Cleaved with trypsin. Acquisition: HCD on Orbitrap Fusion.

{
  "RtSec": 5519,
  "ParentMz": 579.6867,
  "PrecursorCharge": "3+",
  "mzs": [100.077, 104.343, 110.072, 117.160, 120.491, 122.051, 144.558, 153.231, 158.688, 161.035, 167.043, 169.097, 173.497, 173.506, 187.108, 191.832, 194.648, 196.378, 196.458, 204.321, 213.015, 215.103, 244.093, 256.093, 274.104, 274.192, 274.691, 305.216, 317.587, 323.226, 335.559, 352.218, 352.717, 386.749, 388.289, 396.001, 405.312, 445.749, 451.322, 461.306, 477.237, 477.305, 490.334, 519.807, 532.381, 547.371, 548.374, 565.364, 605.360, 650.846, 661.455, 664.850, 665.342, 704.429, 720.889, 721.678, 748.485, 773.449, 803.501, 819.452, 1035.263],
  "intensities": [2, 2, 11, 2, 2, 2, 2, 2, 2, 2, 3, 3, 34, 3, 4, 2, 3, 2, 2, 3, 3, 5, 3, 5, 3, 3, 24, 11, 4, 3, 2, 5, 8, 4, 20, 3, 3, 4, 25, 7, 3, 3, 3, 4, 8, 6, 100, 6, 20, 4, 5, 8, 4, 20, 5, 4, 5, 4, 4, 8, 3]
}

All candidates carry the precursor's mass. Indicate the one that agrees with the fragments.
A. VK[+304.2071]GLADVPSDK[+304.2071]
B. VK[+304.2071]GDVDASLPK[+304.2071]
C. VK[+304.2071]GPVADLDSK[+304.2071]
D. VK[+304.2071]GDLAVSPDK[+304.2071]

B: VK[+304.2071]GDVDASLPK[+304.2071].

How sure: 0.99
Annotation: 548.374 -> y2 | 451.322 -> y1 | 274.691 -> y2(2+) | 704.429 -> b4 | 605.360 -> internal K[+304.2071]GD | 305.216 -> intact tag | 352.717 -> b4(2+) | 532.381 -> b2 | 215.103 -> internal DV | 256.093 -> internal DAS-18 | 748.485 -> y4 | 661.455 -> y3 | 803.501 -> b5 | 187.108 -> internal DV-28 | 490.334 -> internal K[+304.2071]G | 274.104 -> internal DAS